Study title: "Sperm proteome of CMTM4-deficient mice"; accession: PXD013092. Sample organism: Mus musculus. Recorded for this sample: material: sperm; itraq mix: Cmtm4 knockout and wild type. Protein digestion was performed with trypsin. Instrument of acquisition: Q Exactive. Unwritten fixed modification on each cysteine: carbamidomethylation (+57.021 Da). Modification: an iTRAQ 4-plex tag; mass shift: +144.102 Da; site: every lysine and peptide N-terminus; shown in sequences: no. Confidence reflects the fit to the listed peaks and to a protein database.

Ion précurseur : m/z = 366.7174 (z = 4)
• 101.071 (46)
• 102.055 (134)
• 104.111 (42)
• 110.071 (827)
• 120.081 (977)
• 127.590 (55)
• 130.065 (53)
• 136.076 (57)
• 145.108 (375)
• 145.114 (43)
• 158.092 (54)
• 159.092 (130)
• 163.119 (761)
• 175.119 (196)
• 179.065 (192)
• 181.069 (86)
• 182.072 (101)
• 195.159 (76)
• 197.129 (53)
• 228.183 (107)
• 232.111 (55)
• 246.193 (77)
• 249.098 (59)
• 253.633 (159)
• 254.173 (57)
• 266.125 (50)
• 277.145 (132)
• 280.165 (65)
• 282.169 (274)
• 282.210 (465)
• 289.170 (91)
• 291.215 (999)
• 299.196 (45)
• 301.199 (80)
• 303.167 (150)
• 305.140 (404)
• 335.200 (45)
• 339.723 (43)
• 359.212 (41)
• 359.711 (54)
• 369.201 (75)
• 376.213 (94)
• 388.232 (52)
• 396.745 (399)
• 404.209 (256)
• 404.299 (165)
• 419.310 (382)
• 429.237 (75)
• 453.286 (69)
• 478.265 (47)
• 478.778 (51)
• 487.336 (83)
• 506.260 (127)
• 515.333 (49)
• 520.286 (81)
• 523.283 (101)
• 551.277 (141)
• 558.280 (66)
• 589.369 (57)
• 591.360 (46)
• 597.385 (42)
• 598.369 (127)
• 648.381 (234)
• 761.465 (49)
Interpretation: SHHVLVIENK - 0.55; or HFELGGDKK at M+1 - 0.15
Observed mass: 1462.840 Da
Identified fragments, assuming the first: {"Imm-E": 102.06, "Imm-H": 110.07, "cleaved tag": 145.11, "b3^2": 253.63, "y1": 291.22, "b4^2": 303.17, "b5^2": 359.71, "b2": 369.20, "y2-NH3": 388.23, "a3": 478.27, "b3": 506.26}